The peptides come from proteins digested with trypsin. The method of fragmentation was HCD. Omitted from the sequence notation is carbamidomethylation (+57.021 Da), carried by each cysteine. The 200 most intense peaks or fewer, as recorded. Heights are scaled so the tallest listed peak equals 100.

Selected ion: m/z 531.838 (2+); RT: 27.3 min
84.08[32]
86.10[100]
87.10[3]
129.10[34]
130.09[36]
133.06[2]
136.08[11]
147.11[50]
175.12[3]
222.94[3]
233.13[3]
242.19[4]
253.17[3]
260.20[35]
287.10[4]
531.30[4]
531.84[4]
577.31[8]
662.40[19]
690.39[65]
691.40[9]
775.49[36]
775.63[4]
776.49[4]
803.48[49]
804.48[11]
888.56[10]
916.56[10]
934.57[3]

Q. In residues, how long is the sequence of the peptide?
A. Peptide length = 9 residues.

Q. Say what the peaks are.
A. 147.11 y1 +K, 260.20 y2 +L, 934.57 y8, 577.31 b5, 690.39 b6 +L, 803.48 b7 +L, 916.56 b8 +L, 129.10 y1-18, 130.09 y1-17, 242.19 y2-18, 662.40 a6, 775.49 a7, 531.84 p^2, 84.08 immonium K-17, 86.10 immonium L/I, 87.10 immonium L/I M+1, 691.40 b6 M+1, 776.49 a7 M+1, 804.48 b7 M+1

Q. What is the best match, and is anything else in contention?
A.
#1 KGFPFLLLK, probability 98%